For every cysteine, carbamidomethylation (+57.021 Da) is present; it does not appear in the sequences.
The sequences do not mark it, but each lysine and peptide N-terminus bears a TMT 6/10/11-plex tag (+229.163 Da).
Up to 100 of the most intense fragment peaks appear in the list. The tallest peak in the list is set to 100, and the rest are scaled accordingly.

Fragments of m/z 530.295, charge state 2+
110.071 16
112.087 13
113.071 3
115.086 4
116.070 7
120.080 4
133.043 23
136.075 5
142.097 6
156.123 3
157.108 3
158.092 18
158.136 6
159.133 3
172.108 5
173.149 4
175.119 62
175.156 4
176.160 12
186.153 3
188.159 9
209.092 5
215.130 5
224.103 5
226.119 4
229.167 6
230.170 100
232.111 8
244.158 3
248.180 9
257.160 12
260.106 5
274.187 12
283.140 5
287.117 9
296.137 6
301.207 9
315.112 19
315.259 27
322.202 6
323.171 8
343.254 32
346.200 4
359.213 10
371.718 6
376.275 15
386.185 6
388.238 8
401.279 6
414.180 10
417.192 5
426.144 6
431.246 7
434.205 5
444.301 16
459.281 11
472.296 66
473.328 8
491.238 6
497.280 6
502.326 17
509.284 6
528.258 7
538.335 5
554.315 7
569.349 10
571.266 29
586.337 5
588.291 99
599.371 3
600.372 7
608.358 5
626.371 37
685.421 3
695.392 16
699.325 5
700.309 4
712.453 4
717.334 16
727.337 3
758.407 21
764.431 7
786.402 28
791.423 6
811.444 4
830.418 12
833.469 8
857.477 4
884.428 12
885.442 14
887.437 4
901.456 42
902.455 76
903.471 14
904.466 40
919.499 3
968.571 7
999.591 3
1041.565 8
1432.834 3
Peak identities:
- 112.087: immonium R-NH3
- 133.043: immonium C(cam)
- 157.108: y1-H2O
- 158.092: y1-NH3
- 175.119: y1
- 230.170: whole tag
- 257.160: y2-NH3
- 274.187: y2
- 315.112: internal PGC
- 315.259: a1
- 343.254: b1
- 414.180: internal PGCV
- 417.192: y3-NH3
- 444.301: a2
- 472.296: b2
- 491.238: y4
- 569.349: b3
- 571.266: y5-NH3
- 588.291: y5
- 608.358: b4-H2O
- 626.371: b4
- 699.325: y6-H2O
- 700.309: y6-NH3
- 717.334: y6
- 758.407: a5
- 786.402: b5
Interpretation: IEPGCVR - 0.99
Mods: only the fixed ones
Molecular formula: C42[13C]4H79N12[15N]O13S
Calculated monoisotopic mass: 1058.5746 Da
Share of listed intensity explained: 51%
Backbone bonds with an ion: 6 of 6
Observed mass: 1058.575 Da
Specificity: one end was not made by the enzyme
Stretches of unproven order: none

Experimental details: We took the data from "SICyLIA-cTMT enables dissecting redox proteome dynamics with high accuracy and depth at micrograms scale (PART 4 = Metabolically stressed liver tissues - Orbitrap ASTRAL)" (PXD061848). Species of origin: Mus musculus. Experimental condition: material: liver; mixed tmt channels: wild type and ob/ob liver. Proteins were digested with trypsin. Spectra were acquired on Orbitrap Astral. Fragment m/z values are singly charged equivalents where a charge could be assigned, and as recorded otherwise.